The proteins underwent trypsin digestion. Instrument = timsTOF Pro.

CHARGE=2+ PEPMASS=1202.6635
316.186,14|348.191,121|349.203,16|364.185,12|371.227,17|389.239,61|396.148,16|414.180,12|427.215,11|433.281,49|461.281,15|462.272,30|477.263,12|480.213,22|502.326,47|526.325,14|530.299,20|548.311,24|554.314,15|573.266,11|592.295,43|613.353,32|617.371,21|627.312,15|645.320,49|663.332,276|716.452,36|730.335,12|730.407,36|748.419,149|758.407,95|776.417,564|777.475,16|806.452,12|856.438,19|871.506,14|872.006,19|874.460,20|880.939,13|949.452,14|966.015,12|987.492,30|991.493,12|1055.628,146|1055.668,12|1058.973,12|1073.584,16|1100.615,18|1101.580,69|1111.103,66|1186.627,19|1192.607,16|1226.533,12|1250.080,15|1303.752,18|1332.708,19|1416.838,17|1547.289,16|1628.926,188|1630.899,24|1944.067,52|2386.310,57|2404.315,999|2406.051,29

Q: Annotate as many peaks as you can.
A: 389.239 y3 | 502.326 y4 | 716.452 y6 | 1055.628 y9 | 1303.752 y11 | 1416.838 y12 | 1628.926 y14 | 871.506 y15^2+ | 1944.067 y17 | 348.191 b3 | 461.281 b4 | 548.311 b5 | 663.332 b6 | 776.417 b7 | 1101.580 b10 | 371.227 y3-H2O | 806.452 y14-NH3^2+ | 530.299 b5-H2O | 645.320 b6-H2O | 758.407 b7-H2O | 433.281 a4 | 1073.584 a10 | 2404.315 parent | 364.185 int(YLS) | 872.006 y15^2+ iso1

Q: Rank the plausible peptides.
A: ALYLSDLPDLTFPEITILEIK [very strong, 99%]